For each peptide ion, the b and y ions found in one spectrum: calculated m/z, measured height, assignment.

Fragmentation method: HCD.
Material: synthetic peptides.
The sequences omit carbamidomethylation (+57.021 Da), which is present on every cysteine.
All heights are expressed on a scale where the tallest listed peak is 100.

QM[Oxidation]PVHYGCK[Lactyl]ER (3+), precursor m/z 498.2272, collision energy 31
609.281 <100> b5
175.119 <60> y1
721.330 <31> y5
504.278 <16> y3
361.169 <13> y5++
276.101 <11> b2
304.162 <8> y2
305.144 <8> b5++
595.260 <7> b9++
472.222 <7> b4
1021.452 <1> y7
495.202 <1> b8++
252.642 <1> y3++

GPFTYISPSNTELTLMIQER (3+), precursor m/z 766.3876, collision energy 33
175.119 <100> y1
890.476 <49> y7
545.304 <44> y4
676.345 <41> y5
1003.560 <27> y8
432.220 <26> y3
1120.567 <21> y19++
155.081 <17> b2
679.345 <13> b6
1132.603 <12> y9
304.162 <8> y2
302.150 <6> b3
1233.651 <6> y10
403.198 <5> b4
566.261 <4> b5

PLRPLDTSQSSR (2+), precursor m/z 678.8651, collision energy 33
990.485 <100> y9
665.321 <71> y6
692.409 <63> b6
367.245 <46> b3
175.119 <14> y1
573.797 <13> y10++
211.144 <13> b2
1008.547 <9> b9
1182.611 <8> b11
780.348 <7> y7
564.274 <5> y5

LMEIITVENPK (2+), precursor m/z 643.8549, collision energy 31
147.113 <100> y1
800.451 <77> y7
800.459 <77> b7
374.174 <75> b3
245.132 <64> b2
687.367 <60> y6
1042.578 <41> y9
244.166 <37> y2
487.251 <29> y4
487.258 <29> b4
913.535 <28> y8
358.208 <23> y3
586.320 <16> y5
344.187 <9> y6++
457.271 <4> y8++
400.729 <3> y7++

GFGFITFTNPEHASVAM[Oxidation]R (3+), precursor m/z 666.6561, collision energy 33
262.119 <100> b3
205.097 <86> b2
1013.483 <78> y9
738.849 <71> y13++
507.245 <61> y9++
787.388 <40> y7
650.329 <36> y6
175.119 <28> y1
579.292 <26> y5
409.187 <25> b4
688.325 <24> y12++
394.198 <24> y7++
614.791 <23> y11++
795.391 <21> y14++
564.267 <19> y10++
1127.526 <18> y10
1228.574 <14> y11
322.154 <14> y2
916.431 <11> y8
393.191 <9> y3
897.436 <8> y16++
1375.642 <6> y12
492.260 <5> y4

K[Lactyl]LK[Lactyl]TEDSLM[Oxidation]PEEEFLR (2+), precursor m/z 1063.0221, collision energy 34
919.452 <100> y7
175.119 <84> y1
514.324 <63> b3
314.207 <53> b2
1266.604 <26> y10
435.271 <21> y3
1066.487 <20> y8
1611.721 <17> y13
288.203 <14> y2
1381.630 <14> y11
693.357 <13> y5

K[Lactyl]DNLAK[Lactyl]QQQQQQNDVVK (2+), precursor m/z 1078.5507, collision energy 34
430.193 <100> b3
543.277 <53> b4
316.150 <50> b2
1542.787 <34> y12
1342.671 <33> y11
614.314 <33> b5
574.320 <28> y5
1214.612 <28> y10
1613.824 <26> y13
702.378 <22> y6
814.430 <21> b6
147.113 <19> y1
460.277 <18> y4
1086.554 <18> y9
958.495 <17> y8
1326.665 <16> b10
1198.606 <15> b9
830.437 <14> y7
246.181 <13> y2
345.250 <12> y3
1070.548 <12> b8
942.489 <12> b7

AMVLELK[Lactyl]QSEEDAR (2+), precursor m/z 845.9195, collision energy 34
246.156 <100> y2
175.119 <91> y1
203.085 <88> b2
302.153 <55> b3
1034.475 <53> y8
834.359 <50> y7
706.300 <45> y6
1147.559 <35> y9
1276.602 <24> y10
619.268 <17> y5
544.280 <10> b5
490.226 <10> y4
361.183 <8> y3